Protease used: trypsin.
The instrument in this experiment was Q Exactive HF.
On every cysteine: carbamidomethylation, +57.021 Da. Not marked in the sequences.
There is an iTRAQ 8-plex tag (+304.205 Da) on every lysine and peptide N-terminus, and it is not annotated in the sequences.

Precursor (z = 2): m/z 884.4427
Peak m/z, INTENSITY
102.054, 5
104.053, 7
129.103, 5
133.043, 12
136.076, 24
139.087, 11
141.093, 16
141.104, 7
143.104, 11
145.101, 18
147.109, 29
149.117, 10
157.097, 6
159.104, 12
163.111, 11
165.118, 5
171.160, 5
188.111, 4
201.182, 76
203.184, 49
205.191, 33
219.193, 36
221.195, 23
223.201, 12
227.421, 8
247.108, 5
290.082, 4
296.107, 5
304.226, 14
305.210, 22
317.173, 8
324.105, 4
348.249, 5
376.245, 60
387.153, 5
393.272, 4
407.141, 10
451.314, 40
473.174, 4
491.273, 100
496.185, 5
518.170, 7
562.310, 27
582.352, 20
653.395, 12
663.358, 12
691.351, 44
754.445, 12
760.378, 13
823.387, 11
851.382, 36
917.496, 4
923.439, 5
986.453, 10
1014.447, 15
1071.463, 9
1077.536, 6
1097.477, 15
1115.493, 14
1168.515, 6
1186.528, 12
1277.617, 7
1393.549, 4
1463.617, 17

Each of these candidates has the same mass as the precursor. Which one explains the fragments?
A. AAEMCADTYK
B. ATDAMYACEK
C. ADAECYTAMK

Option C: ADAECYTAMK. How many b and y ions does each candidate match? 2 for A, 3 for B and 15 for C.

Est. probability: 99%
Annotation: E immonium (102.054), M immonium (104.053), C(cam) immonium (133.043), Y immonium (136.076), whole tag (305.210), a1 (348.249), b1 (376.245), y1 (451.314), b2 (491.273), internal-CYTA (496.185), b3 (562.310), y2 (582.352), y3 (653.395), a4 (663.358), b4 (691.351), y4 (754.445), a5 (823.387), b5 (851.382), y5 (917.496), a6 (986.453), b6 (1014.447), y6 (1077.536), b7-18 (1097.477), b7 (1115.493), b8-18 (1168.515), b8 (1186.528), y8 (1277.617)